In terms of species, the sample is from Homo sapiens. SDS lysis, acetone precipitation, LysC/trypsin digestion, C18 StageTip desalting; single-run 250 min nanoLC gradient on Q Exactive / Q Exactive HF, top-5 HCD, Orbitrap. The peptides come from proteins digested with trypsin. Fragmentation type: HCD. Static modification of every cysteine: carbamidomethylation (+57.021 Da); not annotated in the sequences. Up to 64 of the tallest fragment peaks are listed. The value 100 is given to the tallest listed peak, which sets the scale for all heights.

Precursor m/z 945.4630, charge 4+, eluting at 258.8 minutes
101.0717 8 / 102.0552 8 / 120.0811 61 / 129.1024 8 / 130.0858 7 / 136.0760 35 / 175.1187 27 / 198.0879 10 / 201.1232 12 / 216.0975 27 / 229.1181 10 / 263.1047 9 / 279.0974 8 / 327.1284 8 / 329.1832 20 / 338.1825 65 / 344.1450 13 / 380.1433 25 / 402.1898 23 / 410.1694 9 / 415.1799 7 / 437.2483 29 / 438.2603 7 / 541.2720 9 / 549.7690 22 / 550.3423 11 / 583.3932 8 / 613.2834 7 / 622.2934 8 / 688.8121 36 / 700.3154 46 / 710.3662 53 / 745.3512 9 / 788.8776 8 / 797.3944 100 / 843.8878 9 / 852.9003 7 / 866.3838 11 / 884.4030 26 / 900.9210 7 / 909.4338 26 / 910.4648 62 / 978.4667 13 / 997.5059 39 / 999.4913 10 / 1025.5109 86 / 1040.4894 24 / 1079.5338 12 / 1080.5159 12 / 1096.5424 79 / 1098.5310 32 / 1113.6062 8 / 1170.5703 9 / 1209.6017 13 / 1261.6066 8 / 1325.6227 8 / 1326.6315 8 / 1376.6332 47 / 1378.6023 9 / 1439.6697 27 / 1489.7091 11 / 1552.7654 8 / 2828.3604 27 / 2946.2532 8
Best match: RMNPNSPSITYDISQLFDFIDDLADLSCLVYR, 0.99
Modified residues: only the fixed ones
Mass error: +5.6 ppm
Intensity explained: 88%
Source protein: Enhancer of rudimentary homolog (ERH, P84090)
Residues: 42-73
Protein's organism: Homo sapiens
Precursor neutral mass: 3777.823 Da
Fragment annotation: 797.39: y6 | 1025.51: y8 | 1096.54: y9 | 338.18: y2 | 910.46: y7 | 120.08: immonium F | 710.37: y5 | 1376.63: b12 | 700.32: b6 | 997.51: b9 | 688.81: b12 2+ | 136.08: immonium Y | 1098.53: b10 | 437.25: y3 | 1439.67: y12 | 175.12: y1 | 216.10: internal SQ | 884.40: b8 | 909.43: b16 2+ | 380.14: internal TYD | 1040.49: b18 2+ | 402.19: b3 | 549.77: b10 2+ | 329.18: internal ISQ | 344.15: internal IDD | 1079.53: y9-NH3 | 201.12: internal SI | 1080.52: b10-H2O | 550.34: y4 | 1489.71: b13 | 866.38: b8-H2O | 198.09: internal SQ-H2O | 229.12: internal DI | 1170.57: b20 2+ | 745.35: b13 2+ | 410.17: internal FDF | 843.89: b15-H2O 2+ | 1552.77: y13 | 101.07: immonium Q | 788.88: b14 2+ | 279.10: internal YD | 622.29: b11-H2O 2+ | 1261.61: b11 | 613.28: b5 | 900.92: b16-NH3 2+ | 852.90: b15 2+ | 415.18: internal DDLA